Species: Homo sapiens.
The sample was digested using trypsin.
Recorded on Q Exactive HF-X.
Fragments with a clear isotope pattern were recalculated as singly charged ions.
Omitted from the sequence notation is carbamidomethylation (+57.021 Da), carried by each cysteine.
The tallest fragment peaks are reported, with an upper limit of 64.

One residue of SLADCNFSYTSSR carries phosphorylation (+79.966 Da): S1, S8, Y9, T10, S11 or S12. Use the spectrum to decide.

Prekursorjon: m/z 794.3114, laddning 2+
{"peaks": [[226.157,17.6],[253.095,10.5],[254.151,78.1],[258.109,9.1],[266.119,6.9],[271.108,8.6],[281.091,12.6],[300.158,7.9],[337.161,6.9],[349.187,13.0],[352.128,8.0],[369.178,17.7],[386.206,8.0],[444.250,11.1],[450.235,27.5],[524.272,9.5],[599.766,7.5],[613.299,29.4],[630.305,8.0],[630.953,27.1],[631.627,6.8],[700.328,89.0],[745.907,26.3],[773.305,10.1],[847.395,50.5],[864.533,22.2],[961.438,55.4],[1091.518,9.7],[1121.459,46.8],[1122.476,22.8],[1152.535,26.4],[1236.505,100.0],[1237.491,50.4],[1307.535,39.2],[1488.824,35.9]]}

Checked against y6 at 700.328, y8 at 961.438 and y10 at 1236.505: S1 fits, no fit for S8. When tested against y6 at 700.328, y8 at 961.438 and y10 at 1236.505, the placement at S1 holds and the placement at Y9 does not. For y6 at 700.328, y8 at 961.438 and y10 at 1236.505, S1 gives a match and placement on T10 gives none. Site assignment: S1 (S(+79.97)LADCNFSYTSSR).

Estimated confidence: 0.99
What each peak is: 349.19 = y3, 450.24 = y4, 613.30 = y5, 700.33 = y6, 847.40 = y7, 961.44 = y8, 1121.46 = y9, 1236.51 = y10, 1307.54 = y11, 281.09 = b2, 352.13 = b3, 254.15 = b3-H3PO4, 369.18 = b4-H3PO4, 253.10 = a2, 300.16 = int LAD